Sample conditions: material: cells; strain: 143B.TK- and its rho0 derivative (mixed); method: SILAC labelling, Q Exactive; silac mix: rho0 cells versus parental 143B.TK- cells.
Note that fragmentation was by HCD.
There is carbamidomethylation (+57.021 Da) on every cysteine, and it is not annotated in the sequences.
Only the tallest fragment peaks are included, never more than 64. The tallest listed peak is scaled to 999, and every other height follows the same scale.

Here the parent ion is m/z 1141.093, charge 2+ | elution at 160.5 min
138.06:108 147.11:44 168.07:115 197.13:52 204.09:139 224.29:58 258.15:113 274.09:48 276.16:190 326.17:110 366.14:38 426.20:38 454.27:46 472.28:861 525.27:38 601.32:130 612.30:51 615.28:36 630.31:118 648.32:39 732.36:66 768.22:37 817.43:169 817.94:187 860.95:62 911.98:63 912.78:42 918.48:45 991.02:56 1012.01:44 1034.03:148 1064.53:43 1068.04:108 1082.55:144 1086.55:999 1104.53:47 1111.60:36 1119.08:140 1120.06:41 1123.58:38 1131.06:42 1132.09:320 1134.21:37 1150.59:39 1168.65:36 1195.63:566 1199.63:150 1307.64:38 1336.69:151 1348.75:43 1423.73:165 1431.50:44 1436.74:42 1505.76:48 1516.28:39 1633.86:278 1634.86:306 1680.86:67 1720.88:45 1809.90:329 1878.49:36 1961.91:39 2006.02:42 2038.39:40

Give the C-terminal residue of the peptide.
Residue: lysine (K).

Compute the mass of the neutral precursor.
The m/z less the proton mass (1.00728), all multiplied by 2, is 2280.171 Da.

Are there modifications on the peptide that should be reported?
No modifications to list.

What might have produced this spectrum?
* LTSSATSPISHLPGSLMEPVEK (prob. 0.99)

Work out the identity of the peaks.
y1+ (147.11), b2-H2O+ (197.13), y2-H2O+ (258.15), y2+ (276.16), int(EPV) (326.17), y4-H2O+ (454.27), y4+ (472.28), y5+ (601.32), int(PGSLME) (615.28), b7-H2O+ (630.31), b7+ (648.32), y6+ (732.36), y15++ (817.43), y15++ isotope (817.94), y16++ (860.95), y20++ (1034.03), b11-H2O+ (1064.53), b21++ (1068.04), b11+ (1082.55), y10+ (1086.55), precursor-H2O++ (1132.09), b12+ (1195.63), y11+ (1199.63), y12+ (1336.69), y13+ (1423.73), b15+ (1436.74), y15+ (1633.86), y15+ isotope (1634.86), b17+ (1680.86), y16+ (1720.88), b18+ (1809.90), b20+ (2006.02)

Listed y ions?
y1, y2, y4, y5, y6, y10, y11, y12, y13, y15, y16 and y20.